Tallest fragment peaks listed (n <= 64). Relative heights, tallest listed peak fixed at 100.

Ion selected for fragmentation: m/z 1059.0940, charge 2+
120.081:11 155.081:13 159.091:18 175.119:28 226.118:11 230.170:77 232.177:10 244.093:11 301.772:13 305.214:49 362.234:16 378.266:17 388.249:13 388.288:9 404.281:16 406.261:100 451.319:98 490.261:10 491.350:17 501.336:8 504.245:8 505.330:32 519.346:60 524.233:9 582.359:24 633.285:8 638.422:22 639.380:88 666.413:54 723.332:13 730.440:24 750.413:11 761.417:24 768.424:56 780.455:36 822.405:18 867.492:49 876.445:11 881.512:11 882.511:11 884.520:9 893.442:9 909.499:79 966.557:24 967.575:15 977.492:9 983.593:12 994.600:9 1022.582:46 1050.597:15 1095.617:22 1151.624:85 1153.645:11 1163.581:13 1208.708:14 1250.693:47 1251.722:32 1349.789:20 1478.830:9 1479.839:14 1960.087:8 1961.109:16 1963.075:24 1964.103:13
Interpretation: (tmtpro)-TLFNELEVVEGMK(tmtpro)
Assignment confidence: near certain, 99%
Modifications: a TMTpro tag on the N-terminus and a TMTpro tag on K13
Matched intensity: 60%
Bonds covered: 12 of 12
Precursor neutral mass: 2116.173 Da
Residues whose order the peaks leave open: none
Interpreted peaks:
406.261,b1+
451.319,y1+
639.380,y3+
1151.624,b7+
909.499,b5+
519.346,b2+
768.424,y4+
666.413,b3+
305.214,whole tag
867.492,y5+
1250.693,b8+
1022.582,b6+
780.455,b4+
966.557,y6+
582.359,y2+
638.422,a3+
491.350,a2+
378.266,a1+
120.081,Imm-F
750.413,y4-H2O+
244.093,int. NE
504.245,int. LFNE
501.336,b2-H2O+

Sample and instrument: Taxonomy: Arabidopsis thaliana. Recorded for this sample: material: seedlings; medium: MS solid medium. The digesting enzyme was trypsin. Acquired on Q Exactive HF with HCD.